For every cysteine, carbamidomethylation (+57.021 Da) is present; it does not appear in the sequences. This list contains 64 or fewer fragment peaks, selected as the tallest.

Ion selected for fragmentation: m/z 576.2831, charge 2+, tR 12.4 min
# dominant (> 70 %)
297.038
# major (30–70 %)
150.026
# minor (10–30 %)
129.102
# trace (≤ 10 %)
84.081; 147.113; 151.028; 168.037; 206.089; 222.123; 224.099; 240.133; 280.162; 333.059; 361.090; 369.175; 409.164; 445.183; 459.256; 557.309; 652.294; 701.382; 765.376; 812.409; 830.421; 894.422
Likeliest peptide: EKELEM[Oxidation]QTK
ID confidence: high, 90%
Precursor mass error: -2.0 ppm; Share of listed intensity explained: 15%; Backbone bonds with an ion: 4 of 8
Labelled peaks: {"129.102": "y1-H2O", "84.081": "imm. K-NH3", "240.133": "b2-H2O", "830.421": "y7-CH4SO", "701.382": "y6-CH4SO", "369.175": "b3-H2O", "765.376": "y6", "459.256": "y4-CH4SO", "147.113": "y1", "652.294": "y5", "894.422": "y7"}

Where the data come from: Derived from Schistosoma mansoni. Cleavage enzyme: trypsin.